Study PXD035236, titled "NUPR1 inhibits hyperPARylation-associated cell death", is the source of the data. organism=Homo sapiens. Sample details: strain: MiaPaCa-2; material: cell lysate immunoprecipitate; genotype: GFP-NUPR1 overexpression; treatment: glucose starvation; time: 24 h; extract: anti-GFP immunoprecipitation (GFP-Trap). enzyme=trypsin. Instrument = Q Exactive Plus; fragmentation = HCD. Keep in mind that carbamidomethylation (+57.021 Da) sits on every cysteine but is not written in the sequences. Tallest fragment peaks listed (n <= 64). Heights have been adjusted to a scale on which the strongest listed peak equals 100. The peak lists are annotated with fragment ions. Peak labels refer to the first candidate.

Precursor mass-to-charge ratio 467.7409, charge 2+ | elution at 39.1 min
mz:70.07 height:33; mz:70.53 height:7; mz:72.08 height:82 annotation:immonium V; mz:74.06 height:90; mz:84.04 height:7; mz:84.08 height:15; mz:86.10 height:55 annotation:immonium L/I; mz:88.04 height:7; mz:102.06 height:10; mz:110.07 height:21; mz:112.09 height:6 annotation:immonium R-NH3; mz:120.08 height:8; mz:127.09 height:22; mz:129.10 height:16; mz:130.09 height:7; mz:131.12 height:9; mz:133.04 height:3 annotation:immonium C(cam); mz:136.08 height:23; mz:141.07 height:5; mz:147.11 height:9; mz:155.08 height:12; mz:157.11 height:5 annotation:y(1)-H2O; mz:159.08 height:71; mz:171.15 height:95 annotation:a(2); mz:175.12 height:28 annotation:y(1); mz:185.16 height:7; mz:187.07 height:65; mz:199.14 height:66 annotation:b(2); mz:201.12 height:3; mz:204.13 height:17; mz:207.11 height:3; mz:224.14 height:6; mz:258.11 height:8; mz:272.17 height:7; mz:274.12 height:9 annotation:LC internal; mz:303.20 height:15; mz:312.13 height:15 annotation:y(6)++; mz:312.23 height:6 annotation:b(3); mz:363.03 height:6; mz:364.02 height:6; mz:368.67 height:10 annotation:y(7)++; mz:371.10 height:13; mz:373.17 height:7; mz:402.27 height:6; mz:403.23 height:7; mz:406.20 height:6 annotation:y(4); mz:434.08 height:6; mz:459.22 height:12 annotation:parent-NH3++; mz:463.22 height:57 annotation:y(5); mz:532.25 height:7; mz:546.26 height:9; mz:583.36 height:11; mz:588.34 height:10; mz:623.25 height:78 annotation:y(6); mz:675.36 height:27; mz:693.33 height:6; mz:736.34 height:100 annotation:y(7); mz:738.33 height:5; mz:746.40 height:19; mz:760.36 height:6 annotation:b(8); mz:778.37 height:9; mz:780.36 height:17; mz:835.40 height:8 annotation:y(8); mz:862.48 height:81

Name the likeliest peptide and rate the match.
  VVLCGGSSR	near certain